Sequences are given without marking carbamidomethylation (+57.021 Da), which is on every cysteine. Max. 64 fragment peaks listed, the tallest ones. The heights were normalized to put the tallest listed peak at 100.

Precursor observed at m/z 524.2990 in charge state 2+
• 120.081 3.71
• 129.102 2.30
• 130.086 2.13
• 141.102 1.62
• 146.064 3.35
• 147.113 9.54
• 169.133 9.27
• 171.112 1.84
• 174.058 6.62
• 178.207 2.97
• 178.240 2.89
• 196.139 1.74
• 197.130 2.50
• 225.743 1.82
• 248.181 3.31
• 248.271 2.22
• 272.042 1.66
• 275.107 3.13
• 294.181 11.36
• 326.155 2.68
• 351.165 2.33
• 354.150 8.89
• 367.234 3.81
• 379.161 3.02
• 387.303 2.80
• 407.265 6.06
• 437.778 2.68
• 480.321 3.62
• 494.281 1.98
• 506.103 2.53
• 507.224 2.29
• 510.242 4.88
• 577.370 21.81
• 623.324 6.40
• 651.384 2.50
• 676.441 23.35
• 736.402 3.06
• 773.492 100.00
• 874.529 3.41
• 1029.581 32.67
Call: (ac)-MTPVGLLFK (confident, 99%)
Calculated monoisotopic mass: 1046.5834 Da
Mass error: +0.0 ppm
Matched intensity: 76%
Residues the ladder does not order: G5-L6
Peak annotations:
120.08,imm F
129.10,y1-H2O
130.09,y1-NH3
146.06,a1
147.11,y1
169.13,internal PV-CO
171.11,internal GL
174.06,b1
197.13,internal PV
275.11,b2
294.18,y2
354.15,b3-H2O
367.23,internal PVGL
407.27,y3
437.78,y8 2+
480.32,internal PVGLL
510.24,b5-H2O
577.37,y5
623.32,b6-H2O
676.44,y6
736.40,b7-H2O
773.49,y7

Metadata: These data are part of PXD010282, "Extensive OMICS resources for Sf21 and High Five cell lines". The study covers Spodoptera frugiperda and Trichoplusia ni. Sample details: strain: High Five; material: cells; extract: tryptic peptides, high pH reversed-phase prefractionated; method: MaxQuant Andromeda peak list, HCD FTMS. Cleaved with trypsin. These are deconvoluted peaks, so an ion of higher charge, the precursor included, can appear at its 1+ m/z.